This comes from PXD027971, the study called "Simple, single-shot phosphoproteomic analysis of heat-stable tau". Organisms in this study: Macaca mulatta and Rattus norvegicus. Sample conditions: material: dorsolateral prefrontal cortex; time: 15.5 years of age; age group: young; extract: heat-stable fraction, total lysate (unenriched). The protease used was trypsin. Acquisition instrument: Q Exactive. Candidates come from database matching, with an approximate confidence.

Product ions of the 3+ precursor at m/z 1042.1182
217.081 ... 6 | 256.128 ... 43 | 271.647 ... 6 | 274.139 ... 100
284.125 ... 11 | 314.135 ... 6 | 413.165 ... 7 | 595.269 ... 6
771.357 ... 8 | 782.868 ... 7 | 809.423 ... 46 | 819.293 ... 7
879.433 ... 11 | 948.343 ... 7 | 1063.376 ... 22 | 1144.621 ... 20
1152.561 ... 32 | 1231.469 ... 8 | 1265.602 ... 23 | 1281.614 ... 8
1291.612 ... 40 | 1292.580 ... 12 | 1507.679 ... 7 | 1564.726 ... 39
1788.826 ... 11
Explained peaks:
274.139	y3
771.357	y8
1152.561	y11
1281.614	y12
1564.726	y15
782.868	y15^2+
819.293	b8
948.343	b9
1063.376	b10
1231.469	b12
256.128	y3-H2O
217.081	int(SE)
284.125	int(DPA)
314.135	int(SEP)
413.165	int(EDPA)
595.269	int(PSPSEP)
Sequence: DGSSEDQ(+0.98)VEDPALSEPGEEPQRPSPSEPGT
Confidence: 0.80
Competing matches: other, probability 0.20
Precursor neutral mass: 3123.333 Da